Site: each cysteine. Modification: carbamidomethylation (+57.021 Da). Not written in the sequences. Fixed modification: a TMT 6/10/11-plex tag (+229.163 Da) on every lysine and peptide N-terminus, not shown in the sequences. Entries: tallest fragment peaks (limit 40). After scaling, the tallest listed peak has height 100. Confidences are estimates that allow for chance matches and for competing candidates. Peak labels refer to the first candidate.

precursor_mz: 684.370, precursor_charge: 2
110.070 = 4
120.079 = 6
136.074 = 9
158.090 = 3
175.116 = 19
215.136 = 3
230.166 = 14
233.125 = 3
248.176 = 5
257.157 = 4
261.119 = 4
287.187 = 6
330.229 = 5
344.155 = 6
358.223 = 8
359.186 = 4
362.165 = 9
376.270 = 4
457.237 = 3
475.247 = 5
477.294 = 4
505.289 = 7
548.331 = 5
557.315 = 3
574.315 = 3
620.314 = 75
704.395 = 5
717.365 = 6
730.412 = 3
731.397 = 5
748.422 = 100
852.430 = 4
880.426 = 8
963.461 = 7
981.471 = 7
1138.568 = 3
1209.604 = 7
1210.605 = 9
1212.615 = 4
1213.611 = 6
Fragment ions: 175.116 y1; 748.422 y6; 287.187 b1; 358.223 b2; 505.289 b3; 620.314 b4; 717.365 b5; 880.426 b6; 981.471 b7; 158.090 y1-NH3; 257.157 y2-NH3; 730.412 y6-H2O; 731.397 y6-NH3; 963.461 b7-H2O; 330.229 a2; 477.294 a3; 852.430 a6; 215.136 int(TL); 233.125 int(PY-CO); 261.119 int(PY); 344.155 int(PYT-H2O); 362.165 int(PYT); 475.247 int(PYTL); 574.315 int(PYTLV); 120.079 immonium F; 136.074 immonium Y; 230.166 cleaved tag
Possible identities:
#1 GAFDPYTLVR 99%
Modifications: only the fixed ones; Molecular formula: C61[13C]4H99N14[15N]O17; Monoisotopic mass: 1366.7448 Da; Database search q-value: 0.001; Termini: one end was not made by the enzyme

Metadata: Origin (species): Mus musculus. Enzyme: trypsin. The spectra come from Orbitrap Exploris 240, and fragmentation was by HCD.